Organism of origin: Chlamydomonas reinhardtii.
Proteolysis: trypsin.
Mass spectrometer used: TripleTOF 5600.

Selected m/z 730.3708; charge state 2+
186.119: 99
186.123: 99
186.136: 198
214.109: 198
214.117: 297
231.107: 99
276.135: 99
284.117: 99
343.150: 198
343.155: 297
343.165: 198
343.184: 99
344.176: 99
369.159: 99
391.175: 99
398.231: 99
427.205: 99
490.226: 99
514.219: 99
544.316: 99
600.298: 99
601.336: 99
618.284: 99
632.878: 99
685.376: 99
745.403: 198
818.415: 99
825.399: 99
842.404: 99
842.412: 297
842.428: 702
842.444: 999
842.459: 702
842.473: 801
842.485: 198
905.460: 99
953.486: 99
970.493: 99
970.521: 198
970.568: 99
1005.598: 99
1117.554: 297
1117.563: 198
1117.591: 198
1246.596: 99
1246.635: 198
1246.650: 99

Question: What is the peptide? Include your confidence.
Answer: NVEFQPGSGGQLAR - high, 99%

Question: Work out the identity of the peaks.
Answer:
842.444  y9
214.117  b2
343.155  b3
1117.563  y11
186.123  a2
490.226  b4
544.316  y5
601.336  y6
618.284  b5
953.486  y10-17
970.493  y10
1246.596  y12

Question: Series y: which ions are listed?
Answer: y5, y6, y9, y10, y11 and y12.

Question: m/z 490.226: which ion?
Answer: The ion b4 gives the peak at m/z 490.226; it corresponds to the first 4 residues (NVEF), charge 1+.

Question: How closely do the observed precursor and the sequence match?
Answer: Calculated m/z 730.3680 implies an error of +3.8 ppm.

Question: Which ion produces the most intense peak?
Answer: Assignment for m/z 842.444: y9, i.e. the last 9 residues (PGSGGQLAR), charge 1+.